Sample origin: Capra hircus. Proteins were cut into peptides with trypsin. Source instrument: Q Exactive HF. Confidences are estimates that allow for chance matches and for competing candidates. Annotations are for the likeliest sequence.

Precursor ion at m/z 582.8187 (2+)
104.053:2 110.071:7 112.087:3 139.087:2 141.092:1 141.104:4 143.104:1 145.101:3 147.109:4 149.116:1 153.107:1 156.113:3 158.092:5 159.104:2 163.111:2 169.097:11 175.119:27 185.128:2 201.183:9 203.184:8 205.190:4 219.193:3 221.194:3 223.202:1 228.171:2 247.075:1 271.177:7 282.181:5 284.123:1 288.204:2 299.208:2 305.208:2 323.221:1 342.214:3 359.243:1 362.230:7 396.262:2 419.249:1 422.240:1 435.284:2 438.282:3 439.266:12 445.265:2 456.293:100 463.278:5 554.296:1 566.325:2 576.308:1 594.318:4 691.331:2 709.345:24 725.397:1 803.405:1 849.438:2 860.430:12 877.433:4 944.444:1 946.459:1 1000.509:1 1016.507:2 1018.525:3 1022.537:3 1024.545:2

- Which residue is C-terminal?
  Arginine (R).

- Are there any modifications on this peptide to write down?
  Yes. Modification entry: an iTRAQ 8-plex tag on the N-terminus.

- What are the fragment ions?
  175.119 = y(1) +R; 288.204 = y(2) +L; 359.243 = y(3) +A; 456.293 = y(4) +P; 803.405 = y(7) +TMD; 362.230 = b(1) +[iTRAQ8plex]-G; 463.278 = b(2) +T; 594.318 = b(3) +M; 709.345 = b(4) +D; 877.433 = b(6) +PA; 158.092 = y(1)-NH3; 271.177 = y(2)-NH3; 342.214 = y(3)-NH3; 438.282 = y(4)-H2O; 439.266 = y(4)-NH3; 554.296 = y(5)-NH3; 445.265 = b(2)-H2O; 576.308 = b(3)-H2O; 691.331 = b(4)-H2O; 435.284 = a(2); 566.325 = a(3); 849.438 = a(6); 169.097 = internal-PA; 185.128 = internal-AL; 247.075 = internal-MD; 282.181 = internal-PAL; 284.123 = internal-DPA; 104.053 = imm M; 112.087 = imm R-NH3

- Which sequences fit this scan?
  [iTRAQ8plex]-GTMDPALR
Confidence: very high, 99%

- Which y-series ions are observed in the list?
  y1, y2, y3, y4 and y7.

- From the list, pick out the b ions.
  b1, b2, b3, b4 and b6.